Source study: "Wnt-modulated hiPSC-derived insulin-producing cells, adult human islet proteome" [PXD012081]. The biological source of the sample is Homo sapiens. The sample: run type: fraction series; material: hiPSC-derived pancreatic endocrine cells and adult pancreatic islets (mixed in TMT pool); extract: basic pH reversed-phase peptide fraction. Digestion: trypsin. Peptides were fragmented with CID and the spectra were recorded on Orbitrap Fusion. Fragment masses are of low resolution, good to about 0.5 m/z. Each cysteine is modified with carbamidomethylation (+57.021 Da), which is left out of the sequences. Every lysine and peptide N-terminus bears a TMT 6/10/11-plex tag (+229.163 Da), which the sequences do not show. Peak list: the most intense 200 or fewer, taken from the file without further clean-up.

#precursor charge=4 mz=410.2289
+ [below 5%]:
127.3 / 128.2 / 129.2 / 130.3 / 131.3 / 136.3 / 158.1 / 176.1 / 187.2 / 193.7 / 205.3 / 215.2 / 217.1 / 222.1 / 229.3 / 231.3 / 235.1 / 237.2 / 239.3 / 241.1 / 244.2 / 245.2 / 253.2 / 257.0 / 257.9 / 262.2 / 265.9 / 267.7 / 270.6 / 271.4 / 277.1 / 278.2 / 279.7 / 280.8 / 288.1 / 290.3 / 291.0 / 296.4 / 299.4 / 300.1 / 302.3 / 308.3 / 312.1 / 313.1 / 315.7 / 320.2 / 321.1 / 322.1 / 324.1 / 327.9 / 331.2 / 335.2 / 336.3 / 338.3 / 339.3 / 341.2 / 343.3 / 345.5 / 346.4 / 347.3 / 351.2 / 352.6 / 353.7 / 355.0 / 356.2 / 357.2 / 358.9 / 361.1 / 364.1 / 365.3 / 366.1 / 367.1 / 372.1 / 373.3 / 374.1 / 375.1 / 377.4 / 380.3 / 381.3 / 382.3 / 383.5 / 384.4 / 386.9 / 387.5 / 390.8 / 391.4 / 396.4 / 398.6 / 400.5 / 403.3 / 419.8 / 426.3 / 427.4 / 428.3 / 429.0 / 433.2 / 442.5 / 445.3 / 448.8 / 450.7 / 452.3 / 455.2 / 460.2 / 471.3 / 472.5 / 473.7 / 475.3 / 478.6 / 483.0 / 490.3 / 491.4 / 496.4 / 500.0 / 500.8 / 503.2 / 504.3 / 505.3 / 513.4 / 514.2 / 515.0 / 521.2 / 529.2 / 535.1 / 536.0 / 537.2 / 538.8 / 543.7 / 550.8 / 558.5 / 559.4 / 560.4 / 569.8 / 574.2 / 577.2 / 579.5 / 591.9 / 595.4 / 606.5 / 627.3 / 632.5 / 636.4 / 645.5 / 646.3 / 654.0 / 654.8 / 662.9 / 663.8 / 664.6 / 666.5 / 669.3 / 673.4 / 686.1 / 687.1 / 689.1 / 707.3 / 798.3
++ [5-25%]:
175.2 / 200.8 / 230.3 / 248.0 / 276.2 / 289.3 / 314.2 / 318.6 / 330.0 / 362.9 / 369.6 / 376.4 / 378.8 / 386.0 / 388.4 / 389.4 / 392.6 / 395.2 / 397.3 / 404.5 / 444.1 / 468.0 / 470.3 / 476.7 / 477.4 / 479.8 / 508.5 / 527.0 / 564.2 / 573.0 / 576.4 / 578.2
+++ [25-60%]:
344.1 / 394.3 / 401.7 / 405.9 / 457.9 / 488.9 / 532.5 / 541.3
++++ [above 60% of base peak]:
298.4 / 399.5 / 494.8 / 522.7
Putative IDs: {"RTAQEVETYRR": "98%"}
Molecular formula: C66[13C]4H117N22[15N]O22
Calculated monoisotopic mass: 1636.8848 Da
Precursor mass error: +1.0 ppm
Explained intensity: 39%
Cleavages seen: 7 of 10
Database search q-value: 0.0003
From protein: Probable ATP-dependent RNA helicase DDX5 (DDX5, P17844)
Residues: 68-78
Organism: Homo sapiens
Stretches of unproven order: R1-T2, E5-V6, Y9-R10
Peak labels:
175.2  y1
595.4  y4
298.4  y4²⁺
476.7  y7²⁺
541.3  y8²⁺
576.4  y9²⁺
344.1  b4²⁺
457.9  b6²⁺
522.7  b7²⁺
573.0  b8²⁺
488.9  b10³⁺
468.0  y7-H2O²⁺
470.3  b2-NH3
399.5  b5-H2O²⁺
405.9  parent-H2O⁴⁺
471.3  b2-NH3 M+1